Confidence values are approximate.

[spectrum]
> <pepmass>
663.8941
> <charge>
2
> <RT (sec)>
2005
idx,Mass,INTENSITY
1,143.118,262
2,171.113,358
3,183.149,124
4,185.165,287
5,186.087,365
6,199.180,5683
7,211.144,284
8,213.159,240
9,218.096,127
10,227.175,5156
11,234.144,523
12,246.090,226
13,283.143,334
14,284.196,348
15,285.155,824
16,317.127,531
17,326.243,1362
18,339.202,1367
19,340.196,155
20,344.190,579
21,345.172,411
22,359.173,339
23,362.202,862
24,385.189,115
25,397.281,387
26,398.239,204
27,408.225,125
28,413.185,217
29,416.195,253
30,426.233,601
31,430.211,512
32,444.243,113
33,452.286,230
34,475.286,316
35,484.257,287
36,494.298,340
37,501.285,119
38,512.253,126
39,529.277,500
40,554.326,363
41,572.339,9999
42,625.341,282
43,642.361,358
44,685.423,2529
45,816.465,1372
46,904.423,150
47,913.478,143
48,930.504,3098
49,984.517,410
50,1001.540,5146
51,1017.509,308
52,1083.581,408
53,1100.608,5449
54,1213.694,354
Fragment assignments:
234.144,y2
362.202,y3
475.286,y4
572.339,y5
685.423,y6
816.465,y7
930.504,y8
1001.540,y9
1100.608,y10
1213.694,y11
227.175,b2
326.243,b3
397.281,b4
642.361,b6
344.190,y3-18
345.172,y3-17
554.326,y5-18
913.478,y8-17
984.517,y9-17
1083.581,y10-17
494.298,b5-17
625.341,b6-17
199.180,a2
143.118,int(VA-28)
171.113,int(VA)
183.149,int(LP-28)
185.165,int(IV-28)
186.087,int(AN)
211.144,int(LP)
213.159,int(IV)
218.096,int(NM-28)
246.090,int(NM)
284.196,int(IVA)
285.155,int(VAN)
317.127,int(ANM)
339.202,int(PLQ)
359.173,int(NML)
398.239,int(IVAN)
416.195,int(VANM)
426.233,int(PLQS)
430.211,int(ANML)
452.286,int(LPLQ)
Ranking: {"IIVANMLPLQSK": "99%"}
Mods: none | Explained intensity: 95% | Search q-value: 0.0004 | Neutral mass: 1325.774 Da | Order taken from the database: S11-K12

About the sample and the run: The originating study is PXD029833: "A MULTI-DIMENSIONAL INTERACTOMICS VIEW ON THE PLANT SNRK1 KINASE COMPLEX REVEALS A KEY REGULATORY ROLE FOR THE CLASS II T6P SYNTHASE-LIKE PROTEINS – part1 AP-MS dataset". The origin of the sample is Arabidopsis thaliana. The proteins were cleaved with trypsin.